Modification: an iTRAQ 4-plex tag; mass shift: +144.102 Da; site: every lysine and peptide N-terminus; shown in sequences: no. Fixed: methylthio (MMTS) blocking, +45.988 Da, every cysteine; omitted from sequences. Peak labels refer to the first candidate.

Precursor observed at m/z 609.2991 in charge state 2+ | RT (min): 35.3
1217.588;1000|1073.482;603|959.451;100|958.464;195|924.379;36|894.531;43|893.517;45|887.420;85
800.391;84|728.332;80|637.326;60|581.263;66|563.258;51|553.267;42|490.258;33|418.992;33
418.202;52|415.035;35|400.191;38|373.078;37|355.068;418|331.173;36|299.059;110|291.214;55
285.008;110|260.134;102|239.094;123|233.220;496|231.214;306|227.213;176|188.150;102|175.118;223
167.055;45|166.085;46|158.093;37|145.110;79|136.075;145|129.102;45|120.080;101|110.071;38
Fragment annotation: 175.118: y1 +R, 490.258: y4 +LSD, 637.326: y5 +F, 800.391: y6 +Y, 887.420: y7 +S, 958.464: y8 +A, 260.134: b1 +D, 331.173: b2 +A, 418.202: b3 +S, 581.263: b4 +Y, 728.332: b5 +F, 158.093: y1-NH3, 400.191: b3-H2O, 563.258: b4-H2O, 553.267: a4, 1217.588: p, 120.080: immonium F, 136.075: immonium Y, 145.110: tag ion
Match: DASYFLSDR
ID confidence: confident, 99%
Other candidates: n/a
Chemical formula: C51[13C]3H80N13[15N]O18
Calculated mass: 1216.5846 Da
Matched intensity: 46%
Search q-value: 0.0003
Measured neutral mass: 1216.584 Da
Order not fixed by the main ion series: L6-D8

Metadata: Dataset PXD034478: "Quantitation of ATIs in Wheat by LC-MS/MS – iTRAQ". Organisms in this study: Triticum aestivum and Triticum turgidum subsp. durum. Sample conditions: material: wholemeal flour (grain); extract: total extractable protein (50% 1-propanol, Tris-HCl, DTT), tryptic peptides; itraq mix: control cultivar (114, 116) and ATI-silenced line (115, 117). Proteins were digested with trypsin. Measured on Q Exactive HF.